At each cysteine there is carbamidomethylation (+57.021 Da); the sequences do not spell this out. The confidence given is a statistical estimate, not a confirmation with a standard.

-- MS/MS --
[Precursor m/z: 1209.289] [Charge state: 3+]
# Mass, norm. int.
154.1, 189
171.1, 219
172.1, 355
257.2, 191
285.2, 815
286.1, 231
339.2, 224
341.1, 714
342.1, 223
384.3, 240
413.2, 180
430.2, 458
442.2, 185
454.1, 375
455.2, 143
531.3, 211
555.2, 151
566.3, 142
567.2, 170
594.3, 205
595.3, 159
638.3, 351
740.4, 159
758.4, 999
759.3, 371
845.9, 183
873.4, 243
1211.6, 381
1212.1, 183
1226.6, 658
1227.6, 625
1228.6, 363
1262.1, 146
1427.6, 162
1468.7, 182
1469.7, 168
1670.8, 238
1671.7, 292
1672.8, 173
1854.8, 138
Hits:
* GNIVLNYCGITPQDLIAISDLEPQKDGAVTPGTR (confidence 90%)
PTMs: only the fixed ones; Theoretical neutral mass: 3624.8458 Da; Share of listed intensity explained: 62%; Bond coverage: 13 of 33; From protein: C-methyltransferase (Tery_2265, Q112T1)
Peak labels:
* 758.4 = y8
* 285.2 = b3
* 1226.6 = y12
* 1227.6 = y12 13C
* 430.2 = y4
* 1211.6 = y23++
* 759.3 = y8 13C
* 172.1 = b2
* 1671.7 = y31++
* 873.4 = y9
* 384.3 = b4
* 1670.8 = y16
* 531.3 = y5
* 594.3 = b6-NH3
* 257.2 = a3
* 1468.7 = y14
* 413.2 = y4-NH3
* 1469.7 = y14 13C
* 740.4 = y8-H2O
* 1262.1 = y24++
* 1854.8 = y18

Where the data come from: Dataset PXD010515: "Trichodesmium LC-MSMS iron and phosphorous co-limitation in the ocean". The origin of the sample is Trichodesmium erythraeum IMS101. Conditions of this sample: strain: IMS101. Protein cleavage by trypsin. The measurements were made on Orbitrap Fusion. Fragment tolerance: 0.5 m/z.